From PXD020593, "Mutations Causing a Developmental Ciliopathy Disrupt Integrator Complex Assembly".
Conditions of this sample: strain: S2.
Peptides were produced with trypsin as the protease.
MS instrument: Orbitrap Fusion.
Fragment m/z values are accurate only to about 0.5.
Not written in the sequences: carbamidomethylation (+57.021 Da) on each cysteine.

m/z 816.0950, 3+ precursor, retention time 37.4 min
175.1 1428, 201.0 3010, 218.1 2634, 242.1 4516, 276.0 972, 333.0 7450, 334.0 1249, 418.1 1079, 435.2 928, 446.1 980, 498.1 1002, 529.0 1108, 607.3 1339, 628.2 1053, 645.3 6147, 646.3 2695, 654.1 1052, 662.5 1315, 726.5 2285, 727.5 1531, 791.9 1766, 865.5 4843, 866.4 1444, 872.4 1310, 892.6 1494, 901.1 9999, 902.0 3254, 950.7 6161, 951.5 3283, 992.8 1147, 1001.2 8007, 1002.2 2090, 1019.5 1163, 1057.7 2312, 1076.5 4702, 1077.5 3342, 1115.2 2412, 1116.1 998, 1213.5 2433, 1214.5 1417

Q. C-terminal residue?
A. Arginine (R)

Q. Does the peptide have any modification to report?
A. No modification to report.

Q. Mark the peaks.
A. 175.1 (y(1) +R), 435.2 (y(3) +LF), 645.3 (y(5) +PL), 872.4 (y(7) +NI), 1019.5 (y(8) +F), 1076.5 (y(9) +G), 1213.5 (y(10) +H), 607.3 (y(10)^2+), 791.9 (y(13)^2+ +LQQ), 865.5 (y(14)^2+ +F), 901.1 (y(15)^2+ +A), 950.7 (y(16)^2+ +V), 1001.2 (y(17)^2+ +T), 1057.7 (y(18)^2+ +L), 1115.2 (y(19)^2+ +D), 218.1 (b(2) +GC), 333.0 (b(3) +D), 446.1 (b(4) +L), 418.1 (a(4) or y(3)-17), 628.2 (b(6)-18 or y(5)-17), 892.6 (b(16)-18^2+ or y(15)-17^2+), 1077.5 (y(9) isotope), 1214.5 (y(10) isotope)

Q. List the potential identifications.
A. GCDLTVAFLQQHGFNIPLLFR (99%)

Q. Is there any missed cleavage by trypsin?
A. None.